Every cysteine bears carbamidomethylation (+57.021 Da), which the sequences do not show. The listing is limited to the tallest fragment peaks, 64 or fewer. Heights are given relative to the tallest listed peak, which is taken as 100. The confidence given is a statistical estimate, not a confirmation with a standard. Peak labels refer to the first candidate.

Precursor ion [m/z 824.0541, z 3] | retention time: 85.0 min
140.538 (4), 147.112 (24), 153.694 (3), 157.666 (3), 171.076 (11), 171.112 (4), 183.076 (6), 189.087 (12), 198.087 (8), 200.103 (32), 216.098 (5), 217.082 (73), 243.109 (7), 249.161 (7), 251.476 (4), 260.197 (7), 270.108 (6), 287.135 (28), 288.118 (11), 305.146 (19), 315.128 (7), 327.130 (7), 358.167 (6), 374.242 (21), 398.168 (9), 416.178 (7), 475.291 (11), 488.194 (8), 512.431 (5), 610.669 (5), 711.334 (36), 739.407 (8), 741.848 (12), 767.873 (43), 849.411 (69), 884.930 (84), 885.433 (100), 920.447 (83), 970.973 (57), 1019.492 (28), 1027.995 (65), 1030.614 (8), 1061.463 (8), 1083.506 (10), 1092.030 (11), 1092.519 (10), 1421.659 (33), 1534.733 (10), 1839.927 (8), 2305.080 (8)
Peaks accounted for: [(147.112, "y1 +K"), (260.197, "y2 +L"), (374.242, "y4 +GG"), (475.291, "y5 +T"), (739.407, "y7 +TY"), (1421.659, "y14"), (711.334, "y14(2+)"), (1534.733, "y15 +I"), (767.873, "y15(2+)"), (849.411, "y16(2+) +Y"), (884.930, "y17(2+) +A"), (920.447, "y18(2+) +A"), (970.973, "y19(2+) +T"), (1027.995, "y20(2+) +N"), (1092.030, "y21(2+) +Q"), (217.082, "b2 +TD"), (288.118, "b3 +A"), (416.178, "b4 +Q"), (1019.492, "y20-NH3(2+)"), (1083.506, "y21-NH3(2+)"), (270.108, "b3-H2O"), (398.168, "b4-H2O"), (189.087, "a2"), (171.112, "IG internal"), (198.087, "NT-H2O internal"), (200.103, "AQ internal"), (216.098, "NT internal"), (243.109, "QN internal"), (287.135, "NTA internal"), (315.128, "DAQ internal"), (885.433, "y17(2+)+i")]
Rank 1: TDAQNTAAYIGN[Ammonia-loss]GDRAETYTGGLK
Reliability: 0.65

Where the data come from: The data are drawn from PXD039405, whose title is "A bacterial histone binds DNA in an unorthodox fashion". Protein digestion was performed with trypsin. Fragmented using HCD.